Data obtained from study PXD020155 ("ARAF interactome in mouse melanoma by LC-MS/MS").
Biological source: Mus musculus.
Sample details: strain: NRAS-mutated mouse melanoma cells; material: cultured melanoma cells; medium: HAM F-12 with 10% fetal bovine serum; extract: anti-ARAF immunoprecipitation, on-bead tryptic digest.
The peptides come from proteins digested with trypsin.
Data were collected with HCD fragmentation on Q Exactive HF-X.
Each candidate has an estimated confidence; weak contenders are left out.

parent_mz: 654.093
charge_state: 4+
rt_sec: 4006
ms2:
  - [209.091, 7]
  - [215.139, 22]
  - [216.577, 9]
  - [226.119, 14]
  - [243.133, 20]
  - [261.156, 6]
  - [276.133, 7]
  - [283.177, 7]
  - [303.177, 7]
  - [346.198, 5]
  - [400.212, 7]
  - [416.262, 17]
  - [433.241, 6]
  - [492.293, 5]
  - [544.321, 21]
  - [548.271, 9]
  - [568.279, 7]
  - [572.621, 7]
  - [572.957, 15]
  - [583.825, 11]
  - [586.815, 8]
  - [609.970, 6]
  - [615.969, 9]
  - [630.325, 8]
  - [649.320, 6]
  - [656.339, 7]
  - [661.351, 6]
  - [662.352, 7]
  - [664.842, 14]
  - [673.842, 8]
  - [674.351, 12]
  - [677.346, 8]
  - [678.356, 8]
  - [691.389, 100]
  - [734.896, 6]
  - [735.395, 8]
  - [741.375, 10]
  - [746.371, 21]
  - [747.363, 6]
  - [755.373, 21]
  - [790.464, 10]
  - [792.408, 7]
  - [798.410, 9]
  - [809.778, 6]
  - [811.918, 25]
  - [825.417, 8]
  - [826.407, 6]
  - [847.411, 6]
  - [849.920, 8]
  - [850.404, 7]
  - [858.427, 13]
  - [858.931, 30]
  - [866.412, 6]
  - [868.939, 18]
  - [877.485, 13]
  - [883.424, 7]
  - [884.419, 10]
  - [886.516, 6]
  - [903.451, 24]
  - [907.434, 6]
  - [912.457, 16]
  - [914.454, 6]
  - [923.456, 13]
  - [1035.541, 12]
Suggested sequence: GRPEQLGSPLHSSYLNSVFQLQR (confidence 0.99)
Modifications: none | Cleavages seen: 14 of 22 | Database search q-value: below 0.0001 | Protein: Zinc finger CCHC domain-containing protein 24 (Zcchc24, B2RVL6) | Location: 58-80 | Protein's organism: Mus musculus | Order not fixed by the main ion series: G1-Q5, L6-S8, P9-L10, Q22-R23
What each peak is: [(303.177, "y2"), (416.262, "y3"), (544.321, "y4"), (691.389, "y5"), (346.198, "y5++"), (790.464, "y6"), (877.485, "y7"), (568.279, "b5"), (825.417, "b8"), (1035.541, "b10"), (586.815, "b11++"), (630.325, "b12++"), (673.842, "b13++"), (755.373, "b14++"), (811.918, "b15++"), (868.939, "b16++"), (912.457, "b17++"), (674.351, "y5-NH3"), (276.133, "b5-NH3++"), (664.842, "b13-H2O++"), (746.371, "b14-H2O++"), (903.451, "b17-H2O++")]
Likely also present: LEMDLKDLEAHIDTANK, 3+, precursor 652.66. Ions: b2 243.133, y2 261.156, y4 433.241, y5 548.271, y6 661.351, y7 798.410